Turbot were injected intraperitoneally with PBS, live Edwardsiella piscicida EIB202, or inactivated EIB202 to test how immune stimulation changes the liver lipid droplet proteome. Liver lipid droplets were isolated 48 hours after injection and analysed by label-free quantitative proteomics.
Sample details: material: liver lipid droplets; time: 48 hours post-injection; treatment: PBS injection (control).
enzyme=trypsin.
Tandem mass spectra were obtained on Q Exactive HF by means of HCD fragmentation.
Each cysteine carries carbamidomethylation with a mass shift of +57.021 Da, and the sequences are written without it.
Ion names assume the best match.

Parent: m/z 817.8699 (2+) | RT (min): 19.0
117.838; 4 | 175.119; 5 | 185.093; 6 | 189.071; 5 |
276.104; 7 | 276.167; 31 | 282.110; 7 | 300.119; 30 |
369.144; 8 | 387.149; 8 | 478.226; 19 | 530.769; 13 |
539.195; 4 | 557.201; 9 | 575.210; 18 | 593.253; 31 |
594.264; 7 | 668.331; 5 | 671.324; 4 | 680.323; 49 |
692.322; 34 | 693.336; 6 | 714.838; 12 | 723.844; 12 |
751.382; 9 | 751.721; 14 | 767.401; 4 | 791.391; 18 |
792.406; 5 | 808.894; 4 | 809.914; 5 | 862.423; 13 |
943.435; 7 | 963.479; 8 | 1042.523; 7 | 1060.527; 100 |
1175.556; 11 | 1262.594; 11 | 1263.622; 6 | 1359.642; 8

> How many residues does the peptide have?
Length: 16 residues.

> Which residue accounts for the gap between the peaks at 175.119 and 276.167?
Measured gap 101.048 versus residue mass 101.048: a match to threonine (T).

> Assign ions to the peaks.
175.12 y1, 276.17 y2, 478.23 y4, 593.25 y5, 692.32 y6, 791.39 y7, 862.42 y8, 963.48 y9, 1060.53 y10, 530.77 y10^2+, 1175.56 y11, 1262.59 y12, 1359.64 y13, 680.32 y13^2+, 723.84 y14^2+, 189.07 b2, 276.10 b3, 575.21 b6, 943.44 b10, 1042.52 y10-18, 671.32 y13-18^2+, 714.84 y14-18^2+, 557.20 b6-18, 185.09 internal-SP, 282.11 internal-PSD-18, 300.12 internal-PSD, 387.15 internal-SPSD

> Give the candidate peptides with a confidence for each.
MGSPSDPTAVVN[Deamidated]SDTR [very high]